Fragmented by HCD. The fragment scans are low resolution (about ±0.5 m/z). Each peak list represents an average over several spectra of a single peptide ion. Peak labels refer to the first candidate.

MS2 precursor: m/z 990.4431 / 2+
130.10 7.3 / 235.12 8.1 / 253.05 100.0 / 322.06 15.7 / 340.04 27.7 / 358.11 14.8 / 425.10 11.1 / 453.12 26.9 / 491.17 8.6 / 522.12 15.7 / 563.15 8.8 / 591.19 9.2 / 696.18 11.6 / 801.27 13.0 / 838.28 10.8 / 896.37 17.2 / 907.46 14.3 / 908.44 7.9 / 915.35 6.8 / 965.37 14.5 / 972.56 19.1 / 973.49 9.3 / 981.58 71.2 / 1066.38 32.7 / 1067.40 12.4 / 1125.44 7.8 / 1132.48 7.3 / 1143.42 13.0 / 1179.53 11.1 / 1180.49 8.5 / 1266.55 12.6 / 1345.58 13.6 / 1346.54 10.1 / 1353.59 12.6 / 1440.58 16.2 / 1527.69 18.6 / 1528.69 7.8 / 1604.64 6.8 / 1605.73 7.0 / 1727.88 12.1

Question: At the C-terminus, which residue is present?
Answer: Lysine, K.

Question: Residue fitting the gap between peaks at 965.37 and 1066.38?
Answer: Gap 101.01: threonine (T), residue mass 101.05.

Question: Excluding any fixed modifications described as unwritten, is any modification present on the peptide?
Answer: Modifications to report: none.

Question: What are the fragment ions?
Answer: 130.10 y1-NH3; 235.12 b2-H2O; 253.05 b2; 322.06 b3-H2O; 340.04 b3; 358.11 y3-H2O; 425.10 a4; 453.12 b4; 491.17 y4; 522.12 b5-H2O; 696.18 b7-H2O; 801.27 b8; 896.37 b9-H2O; 965.37 y9; 981.58 prec-H2O²⁺; 1066.38 y10; 1067.40 y10 iso1; 1125.44 b11-H2O; 1143.42 b11; 1179.53 y11; 1180.49 y11 iso1; 1266.55 y12; 1345.58 b13; 1346.54 b13 iso1; 1353.59 y13; 1440.58 y14; 1527.69 y15; 1528.69 y15 iso1; 1604.64 b16; 1605.73 b16 iso1; 1727.88 y17

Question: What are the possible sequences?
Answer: HDSLSSSSLTQSDGSDQTK
P(correct): 99%

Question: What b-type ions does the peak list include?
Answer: b2, b3, b4, b8, b11, b13 and b16.

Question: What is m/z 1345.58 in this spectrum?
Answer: At m/z 1345.58 the ion is b13, which denotes the first 13 residues (HDSLSSSSLTQSD), charge 1+.

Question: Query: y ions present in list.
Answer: y4, y9, y10, y11, y12, y13, y14, y15 and y17.

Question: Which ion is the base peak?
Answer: Ion: b2. m/z: 253.05. Corresponds to the first 2 residues (HD), charge 1+.